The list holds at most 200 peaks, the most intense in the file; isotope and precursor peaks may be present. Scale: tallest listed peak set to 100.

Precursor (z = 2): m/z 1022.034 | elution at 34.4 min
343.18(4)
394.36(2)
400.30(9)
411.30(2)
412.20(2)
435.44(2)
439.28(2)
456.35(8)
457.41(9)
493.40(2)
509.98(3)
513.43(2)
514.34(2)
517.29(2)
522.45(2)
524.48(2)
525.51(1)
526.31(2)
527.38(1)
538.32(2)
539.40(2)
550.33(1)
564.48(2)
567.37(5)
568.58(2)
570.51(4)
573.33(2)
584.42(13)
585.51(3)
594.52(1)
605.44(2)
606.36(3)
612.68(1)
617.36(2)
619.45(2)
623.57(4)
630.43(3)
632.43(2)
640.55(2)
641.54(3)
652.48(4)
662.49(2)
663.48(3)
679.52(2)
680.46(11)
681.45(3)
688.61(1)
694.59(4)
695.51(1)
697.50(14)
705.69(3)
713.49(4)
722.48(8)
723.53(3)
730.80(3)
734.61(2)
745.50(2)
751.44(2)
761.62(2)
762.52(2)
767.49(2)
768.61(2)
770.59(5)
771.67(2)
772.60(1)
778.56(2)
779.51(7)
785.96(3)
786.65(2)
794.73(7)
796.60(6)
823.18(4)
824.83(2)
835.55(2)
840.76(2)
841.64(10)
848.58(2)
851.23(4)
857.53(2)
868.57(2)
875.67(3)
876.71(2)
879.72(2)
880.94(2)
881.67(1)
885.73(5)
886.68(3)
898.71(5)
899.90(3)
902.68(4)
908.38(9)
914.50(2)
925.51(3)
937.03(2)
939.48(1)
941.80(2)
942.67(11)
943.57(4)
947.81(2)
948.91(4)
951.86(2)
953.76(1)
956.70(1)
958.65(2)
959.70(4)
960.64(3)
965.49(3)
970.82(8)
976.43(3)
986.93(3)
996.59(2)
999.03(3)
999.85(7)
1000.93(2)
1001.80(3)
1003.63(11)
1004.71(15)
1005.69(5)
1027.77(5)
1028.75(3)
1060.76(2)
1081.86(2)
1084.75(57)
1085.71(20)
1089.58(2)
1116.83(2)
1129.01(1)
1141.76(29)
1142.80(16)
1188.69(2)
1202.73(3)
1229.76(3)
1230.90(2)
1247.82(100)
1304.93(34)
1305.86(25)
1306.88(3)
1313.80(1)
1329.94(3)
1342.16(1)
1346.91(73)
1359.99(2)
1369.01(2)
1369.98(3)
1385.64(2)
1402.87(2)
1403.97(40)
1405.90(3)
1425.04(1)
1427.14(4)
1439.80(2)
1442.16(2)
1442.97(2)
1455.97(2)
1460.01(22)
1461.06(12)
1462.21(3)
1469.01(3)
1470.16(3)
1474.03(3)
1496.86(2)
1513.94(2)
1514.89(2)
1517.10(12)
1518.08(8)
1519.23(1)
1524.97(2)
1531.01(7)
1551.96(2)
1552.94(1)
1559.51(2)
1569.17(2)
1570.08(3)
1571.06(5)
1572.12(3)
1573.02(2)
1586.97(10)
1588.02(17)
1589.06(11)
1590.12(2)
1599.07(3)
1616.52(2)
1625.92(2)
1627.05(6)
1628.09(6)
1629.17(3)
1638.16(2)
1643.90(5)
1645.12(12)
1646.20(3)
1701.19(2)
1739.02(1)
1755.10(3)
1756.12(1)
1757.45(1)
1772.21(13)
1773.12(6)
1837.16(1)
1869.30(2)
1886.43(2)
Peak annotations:
400.30,y3
456.35,b4
513.43,y4
567.37,b5-NH3
584.42,b5
585.51,b5 13C
680.46,b6-NH3
681.45,b6-NH3 13C
697.50,b6
779.51,b7-NH3
796.60,b7
841.64,y7
908.38,y16++
942.67,b8-NH3
943.57,b8-NH3 13C
959.70,b8
970.82,y8
1027.77,y9
1028.75,y9 13C
1084.75,y10
1085.71,y10 13C
1202.73,b11
1229.76,y11-H2O
1230.90,y11-H2O 13C
1247.82,y11
1329.94,y12-NH3
1346.91,y12
1442.97,y13-NH3
1460.01,y13
1461.06,y13 13C
1531.01,b14
1570.08,y14-H2O
1571.06,y14-NH3
1572.12,y14-NH3 13C
1588.02,y14
1589.06,y14 13C
1625.92,b15-H2O
1643.90,b15
1755.10,b16-NH3
1756.12,b16-NH3 13C
1772.21,b16
1773.12,b16 13C
Assignment: [Carbamidomethyl]-GNNIQIVYGGEQEAIKPR
Match probability: 80%

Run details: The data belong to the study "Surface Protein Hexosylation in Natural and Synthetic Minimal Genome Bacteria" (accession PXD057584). Species listed for the study: Mycoplasmoides genitalium G37 and Mycoplasma mycoides subsp. capri str. GM12. Stationary-phase cells grown in SP4 with maltose, PBS-washed, osmotically lysed, membranes pelleted at 36,000 x g; Rapigest, reduction/alkylation, trypsin/Lys-C digest, C18 cleanup; nanoLC C18 on Orbitrap Velos Pro, top-18 CID DDA. The sample: strain: JCVI-Syn3A; material: membrane-enriched cell fraction; genotype: synthetic minimal genome; medium: SP4 medium with 3 mg/mL maltose; time: stationary phase; extract: trypsin/Lys-C digest, C18 cleanup. Digestion of the proteins employed trypsin. Source instrument: LTQ Orbitrap Velos Pro. Expect fragment mass errors of up to 0.5 m/z.